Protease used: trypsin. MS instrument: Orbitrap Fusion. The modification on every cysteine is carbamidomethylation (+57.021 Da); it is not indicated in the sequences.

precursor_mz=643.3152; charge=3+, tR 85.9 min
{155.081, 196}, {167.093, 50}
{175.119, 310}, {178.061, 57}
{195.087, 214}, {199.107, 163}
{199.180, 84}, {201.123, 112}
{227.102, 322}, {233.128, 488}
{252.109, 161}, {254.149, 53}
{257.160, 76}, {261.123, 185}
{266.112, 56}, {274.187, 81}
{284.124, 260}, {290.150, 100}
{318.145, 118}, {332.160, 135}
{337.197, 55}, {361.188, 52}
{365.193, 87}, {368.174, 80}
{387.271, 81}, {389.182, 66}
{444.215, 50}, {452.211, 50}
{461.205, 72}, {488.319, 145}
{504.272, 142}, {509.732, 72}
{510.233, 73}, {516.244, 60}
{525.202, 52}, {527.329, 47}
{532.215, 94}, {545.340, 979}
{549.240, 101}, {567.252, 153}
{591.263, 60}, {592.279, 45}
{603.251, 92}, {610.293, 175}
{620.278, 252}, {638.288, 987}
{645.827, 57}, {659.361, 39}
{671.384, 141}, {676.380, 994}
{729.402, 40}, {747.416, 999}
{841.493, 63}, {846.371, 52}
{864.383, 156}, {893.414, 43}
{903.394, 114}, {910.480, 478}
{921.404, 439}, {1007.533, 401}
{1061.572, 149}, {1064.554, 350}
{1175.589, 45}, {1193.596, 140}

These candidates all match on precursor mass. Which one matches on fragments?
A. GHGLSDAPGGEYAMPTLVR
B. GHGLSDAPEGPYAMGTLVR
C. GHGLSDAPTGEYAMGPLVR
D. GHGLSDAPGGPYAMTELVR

Chosen: B (GHGLSDAPEGPYAMGTLVR). Looking at matched b and y ions, we get 12 for A, 24 for B, 12 for C and 11 for D.

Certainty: 99%
Assignments: y7 (747.416) | y6 (676.380) | b7 (638.288) | y5 (545.340) | internal PY-CO (233.128) | y8 (910.480) | b10 (921.404) | y9 (1007.533) | y10 (1064.554) | internal PE (227.102) | y1 (175.119) | internal DAP (284.124) | b7-H2O (620.278) | b2 (195.087) | internal GP (155.081) | internal PY (261.123) | a7 (610.293) | internal PE-CO (199.107) | b3 (252.109) | b9 (864.383) | b6 (567.252) | y4 (488.319) | y9^2 (504.272) | y11 (1193.596) | internal PYA (332.160) | internal GPY (318.145) | b10-H2O (903.394) | internal LS (201.123) | b6-H2O (549.240) | b4 (365.193) | y2 (274.187) | y3 (387.271) | b8^2 (368.174) | y2-NH3 (257.160) | b11^2 isotope (510.233) | b11^2 (509.732) | b10^2 (461.205) | internal GPYA (389.182) | b12^2 (591.263) | y12^2 (645.827) | a4 (337.197) | b9-H2O (846.371) | a2 (167.093) | y5-H2O (527.329) | y11-H2O (1175.589) | a10 (893.414) | y7-H2O (729.402)